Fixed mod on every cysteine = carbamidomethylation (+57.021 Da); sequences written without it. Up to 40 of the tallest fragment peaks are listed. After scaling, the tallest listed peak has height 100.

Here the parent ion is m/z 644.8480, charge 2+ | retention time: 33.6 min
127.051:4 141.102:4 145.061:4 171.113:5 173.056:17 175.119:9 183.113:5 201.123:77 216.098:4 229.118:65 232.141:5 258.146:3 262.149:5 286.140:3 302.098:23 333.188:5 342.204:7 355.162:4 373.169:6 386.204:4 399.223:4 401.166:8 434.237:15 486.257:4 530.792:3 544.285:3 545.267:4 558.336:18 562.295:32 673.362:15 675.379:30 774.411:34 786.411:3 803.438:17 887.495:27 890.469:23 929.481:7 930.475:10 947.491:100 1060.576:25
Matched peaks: 127.051: internal GS-H2O, 145.061: internal GS, 171.113: internal LG, 175.119: y1, 201.123: a2, 216.098: internal SQ, 229.118: b2, 258.146: internal LGS, 262.149: y2, 333.188: y3, 342.204: b3, 386.204: internal LGSQ, 399.223: b4, 434.237: y4, 486.257: b5, 530.792: y10²⁺, 544.285: y5-H2O, 545.267: y5-NH3, 562.295: y5, 675.379: y6, 786.411: y7-NH3, 803.438: y7, 890.469: y8, 929.481: y9-H2O, 947.491: y9, 1060.576: y10
Likeliest peptide: DLLGSQIQTASR
Estimated probability: 99%
Calculated mass: 1287.6783 Da | Backbone bonds with an ion: 10 of 11 | From protein: Uncharacterized HTH-type transcriptional regulator YijO (yijO, P32677) | Protein's organism: Escherichia coli | Observed mass: 1287.681 Da | Order not fixed by the main ion series: D1-L2

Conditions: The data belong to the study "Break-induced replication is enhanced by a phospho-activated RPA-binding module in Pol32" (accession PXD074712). The study covers Escherichia coli and Saccharomyces cerevisiae. Recorded for this sample: material: recombinant Trx-Pol32 RBM (aa 248-264) fusion protein expressed in E. coli; treatment: in vitro kinase reaction with TAP-tagged Cka2. Protein cleavage by trypsin. Spectra from Orbitrap Exploris 480, fragmentation method HCD.